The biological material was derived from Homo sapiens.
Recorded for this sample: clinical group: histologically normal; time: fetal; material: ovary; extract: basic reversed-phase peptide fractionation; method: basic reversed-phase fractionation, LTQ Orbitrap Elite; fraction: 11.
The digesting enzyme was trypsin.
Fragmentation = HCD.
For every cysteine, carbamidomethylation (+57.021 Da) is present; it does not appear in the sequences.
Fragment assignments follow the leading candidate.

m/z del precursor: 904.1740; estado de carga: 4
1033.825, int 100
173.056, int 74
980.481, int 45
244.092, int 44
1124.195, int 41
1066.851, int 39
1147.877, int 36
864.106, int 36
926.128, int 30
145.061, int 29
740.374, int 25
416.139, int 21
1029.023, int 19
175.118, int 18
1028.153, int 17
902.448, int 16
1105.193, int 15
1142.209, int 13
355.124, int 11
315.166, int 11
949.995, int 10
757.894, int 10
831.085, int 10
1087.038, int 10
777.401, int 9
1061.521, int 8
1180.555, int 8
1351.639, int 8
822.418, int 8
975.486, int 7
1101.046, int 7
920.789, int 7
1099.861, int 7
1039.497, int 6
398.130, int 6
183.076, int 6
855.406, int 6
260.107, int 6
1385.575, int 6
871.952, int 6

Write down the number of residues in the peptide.
31 amino acid residues.

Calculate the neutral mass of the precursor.
3612.667 Da, calculated as (m/z − 1.00728) × 4.

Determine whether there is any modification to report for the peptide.
Yes, the peptide is modified: carbamylation on the N-terminus.

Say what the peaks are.
- 1033.825: y26 3+
- 173.056: b1
- 980.481: y25 3+
- 244.092: b2
- 1124.195: y29 3+
- 1066.851: y27 3+
- 1147.877: y30 3+
- 864.106: y22 3+
- 926.128: y24 3+
- 145.061: a1
- 740.374: y6
- 416.139: b4
- 1029.023: y18 2+
- 175.118: y1
- 902.448: y23 3+
- 1105.193: y28 3+
- 315.166: internal-GTGV
- 949.995: y16 2+
- 757.894: y12 2+
- 831.085: y21 3+
- 822.418: y13 2+
- 398.130: b4-H2O
- 855.406: y7
- 260.107: internal-VC
- 871.952: y14 2+

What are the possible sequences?
(+43.01)-EAGDVCYADVYRDGTGVVEFVRKEDMTYAVR
Match probability: 99%

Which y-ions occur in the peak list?
y1, y6, y7, y12, y13, y14, y16, y18, y21, y22, y23, y24, y25, y26, y27, y28, y29 and y30.